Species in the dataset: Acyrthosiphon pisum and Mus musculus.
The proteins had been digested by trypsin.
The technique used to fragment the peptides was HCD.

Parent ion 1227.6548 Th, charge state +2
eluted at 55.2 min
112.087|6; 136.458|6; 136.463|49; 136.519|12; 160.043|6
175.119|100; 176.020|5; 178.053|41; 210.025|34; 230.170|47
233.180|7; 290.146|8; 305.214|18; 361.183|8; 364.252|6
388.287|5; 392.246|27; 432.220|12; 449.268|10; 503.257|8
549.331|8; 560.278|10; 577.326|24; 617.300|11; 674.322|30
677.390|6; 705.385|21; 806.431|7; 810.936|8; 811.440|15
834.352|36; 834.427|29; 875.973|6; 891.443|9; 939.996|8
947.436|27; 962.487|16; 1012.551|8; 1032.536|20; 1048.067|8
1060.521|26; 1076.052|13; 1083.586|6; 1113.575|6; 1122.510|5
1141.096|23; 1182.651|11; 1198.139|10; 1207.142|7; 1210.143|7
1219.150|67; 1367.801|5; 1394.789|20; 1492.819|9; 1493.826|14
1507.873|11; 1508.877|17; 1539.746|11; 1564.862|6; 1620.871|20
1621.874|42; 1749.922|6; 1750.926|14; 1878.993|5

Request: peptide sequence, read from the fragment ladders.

The precursor ion (m/z 1227.6548, charge 2+) has a neutral mass of 2453.295 Da.

In the y series, reading runs from the C-terminus and begins at water plus a proton (19.018):
y1 175.119: +156.101 = R
y2 290.146: +115.027 = D
y3 361.183: +71.037 = A
y4 432.220: +71.037 = A
y5 503.257: +71.037 = A
y6 560.278: +57.021 = G
y7 617.300: +57.022 = G
y8 674.322: +57.022 = G
y9 834.352: +160.030 = C(+57.02)
y10 947.436: +113.084 = L/I
y11 1060.521: +113.085 = L/I
y12 1492.819: +432.298 = K(+304.21)
y 1620.871: +128.052 = perhaps Q, or A + G (order unknown)
y 1749.922: +129.051 = E
Going from the last y ion to the whole peptide (MH+): 704.38 = a gap of unknown composition

b ladder (N-terminus first), start = proton (1.007):
b1 392.246: +391.239 = S with the terminal +304.21
b2 449.268: +57.022 = G
b3 577.326: +128.058 = Q
b4 705.385: +128.059 = Q
b5 834.427: +129.042 = E
b6 891.443: +57.016 = G
b7 962.487: +71.044 = A
b8 1394.789: +432.302 = K(+304.21)
b9 1507.873: +113.084 = L/I

For the matched peptide, (tmtpro)-SGQQEGAK(tmtpro)LLC(cam)GGGAAADR, the calculated mass is 2453.294 Da. Note that the steps do not separate L from I.

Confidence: 0.99
Peak assignments: {"175.119": "y1", "1219.150": "p-17^2", "834.352": "y9", "674.322": "y8", "834.427": "b5", "392.246": "b1", "947.436": "y10", "1060.521": "y11", "577.326": "b3", "705.385": "b4", "1620.871": "y14", "1394.789": "b8", "305.214": "tag ion", "1508.877": "b9+i", "962.487": "b7", "811.440": "y14^2+i", "1493.826": "y12+i", "432.220": "y4", "1507.873": "b9", "617.300": "y7", "560.278": "y6", "449.268": "b2", "891.443": "b6", "1492.819": "y12", "810.936": "y14^2", "361.183": "y3", "549.331": "a3", "290.146": "y2", "503.257": "y5", "806.431": "a5", "677.390": "a4", "1749.922": "y15", "112.087": "immonium R-17", "364.252": "a1"}